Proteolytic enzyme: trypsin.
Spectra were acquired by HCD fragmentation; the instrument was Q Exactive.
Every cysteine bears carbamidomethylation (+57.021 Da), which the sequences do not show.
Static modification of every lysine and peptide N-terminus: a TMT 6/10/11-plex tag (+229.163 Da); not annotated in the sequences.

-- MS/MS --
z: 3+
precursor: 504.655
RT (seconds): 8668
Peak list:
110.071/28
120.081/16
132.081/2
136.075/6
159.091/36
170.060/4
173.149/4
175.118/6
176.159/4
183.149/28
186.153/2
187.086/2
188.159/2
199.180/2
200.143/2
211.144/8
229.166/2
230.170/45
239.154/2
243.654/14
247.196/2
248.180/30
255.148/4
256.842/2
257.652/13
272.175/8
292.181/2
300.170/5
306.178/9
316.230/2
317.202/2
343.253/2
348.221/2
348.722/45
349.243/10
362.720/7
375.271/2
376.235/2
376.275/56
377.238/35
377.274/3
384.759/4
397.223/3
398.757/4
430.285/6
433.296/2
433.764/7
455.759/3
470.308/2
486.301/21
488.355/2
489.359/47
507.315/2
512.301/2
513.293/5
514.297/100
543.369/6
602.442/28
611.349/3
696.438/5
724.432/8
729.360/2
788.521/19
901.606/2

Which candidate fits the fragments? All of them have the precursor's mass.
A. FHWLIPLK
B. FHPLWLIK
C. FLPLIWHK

B; FHPLWLIK.

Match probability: 0.99
Matched peaks:
514.297: b2
376.275: y1
489.359: y2
230.170: intact tag
159.091: immonium W
377.238: b1
602.442: y3
110.071: immonium H
183.149: internal PL-CO
486.301: a2
788.521: y4
120.081: immonium F
257.652: b2²⁺
349.243: a1
306.178: b3²⁺
272.175: internal LW-CO
724.432: b4
211.144: internal PL
362.720: b4²⁺
300.170: internal LW
696.438: a4
397.223: internal PLW
611.349: b3
455.759: b5²⁺
512.301: b6²⁺
901.606: y5